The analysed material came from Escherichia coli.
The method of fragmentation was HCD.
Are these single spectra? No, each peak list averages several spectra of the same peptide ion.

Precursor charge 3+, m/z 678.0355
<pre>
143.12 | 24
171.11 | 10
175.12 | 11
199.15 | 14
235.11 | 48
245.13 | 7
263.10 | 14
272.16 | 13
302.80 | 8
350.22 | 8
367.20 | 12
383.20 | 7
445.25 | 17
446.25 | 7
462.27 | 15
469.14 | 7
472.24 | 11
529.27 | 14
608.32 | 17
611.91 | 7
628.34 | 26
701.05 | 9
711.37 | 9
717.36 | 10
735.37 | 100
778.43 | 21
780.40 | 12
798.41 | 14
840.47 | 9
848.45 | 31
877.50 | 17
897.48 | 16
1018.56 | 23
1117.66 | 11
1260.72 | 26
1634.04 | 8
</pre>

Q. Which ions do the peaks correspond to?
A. 175.12 y1 +R; 462.27 y4 +SIS; 735.37 y7 +GTD; 848.45 y8 +L; 1018.56 y10 +GL; 171.11 b1 +[+57.0215]-L; 272.16 b2 +T; 472.24 b4 +EA; 529.27 b5 +G; 628.34 b6 +V; 245.13 y2-NH3; 717.36 y7-H2O; 383.20 b3-H2O; 711.37 b7-H2O; 798.41 b8-H2O; 897.48 b9-H2O; 143.12 a1; 199.15 int VV

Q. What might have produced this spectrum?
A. [+57.0215]-LTEAGVTSVVGLLGTDSISR [0.99]

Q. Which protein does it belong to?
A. Isoaspartyl dipeptidase (iadA, P39377), residues 92 to 111.

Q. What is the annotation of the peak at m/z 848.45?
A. The peak at m/z 848.45 is assigned to y8, which represents the last 8 residues (LGTDSISR), charge 1+.

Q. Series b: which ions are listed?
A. b1, b2, b4, b5 and b6.

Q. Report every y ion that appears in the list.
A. y1, y4, y7, y8 and y10.